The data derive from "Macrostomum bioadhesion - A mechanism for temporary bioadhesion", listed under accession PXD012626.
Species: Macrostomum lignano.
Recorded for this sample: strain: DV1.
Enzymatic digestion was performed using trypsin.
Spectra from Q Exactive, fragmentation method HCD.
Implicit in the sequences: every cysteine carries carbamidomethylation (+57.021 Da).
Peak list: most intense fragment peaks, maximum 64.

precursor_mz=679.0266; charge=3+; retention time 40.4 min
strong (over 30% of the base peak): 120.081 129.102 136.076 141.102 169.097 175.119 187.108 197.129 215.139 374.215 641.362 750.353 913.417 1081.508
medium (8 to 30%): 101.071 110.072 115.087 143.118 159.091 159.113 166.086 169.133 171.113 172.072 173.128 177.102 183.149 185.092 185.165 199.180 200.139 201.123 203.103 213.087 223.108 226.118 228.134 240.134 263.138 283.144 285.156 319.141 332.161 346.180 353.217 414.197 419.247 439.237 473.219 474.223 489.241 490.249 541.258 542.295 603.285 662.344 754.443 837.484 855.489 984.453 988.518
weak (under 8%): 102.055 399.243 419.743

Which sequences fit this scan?
KVENAVITVPAYFNDAQR
Match confidence: 0.99
Alternatives: none in contention

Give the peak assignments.
120.08 -> imm. F | 136.08 -> imm. Y | 141.10 -> internal-PA-CO | 169.10 -> internal-PA | 1081.51 -> y9 | 215.14 -> internal-IT | 175.12 -> y1 | 374.22 -> y3 | 641.36 -> b6 | 197.13 -> internal-VP | 750.35 -> y6 | 913.42 -> y7 | 542.30 -> b5 | 603.29 -> y5 | 285.16 -> internal-NAV | 984.45 -> y8 | 837.48 -> b8-H2O | 332.16 -> internal-PAY | 143.12 -> internal-AV-CO | 169.13 -> internal-VP-CO | 541.26 -> y9^2 | 171.11 -> internal-AV | 855.49 -> b8 | 489.24 -> y4 | 419.25 -> b8-H2O^2 | 201.12 -> internal-TV | 173.13 -> internal-TV-CO | 101.07 -> imm. Q | 414.20 -> internal-VENA | 754.44 -> b7 | 263.14 -> b5-NH3^2 | 102.06 -> imm. E

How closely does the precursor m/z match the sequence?
The calculated value is m/z 679.0251, and the resulting error is +2.2 ppm.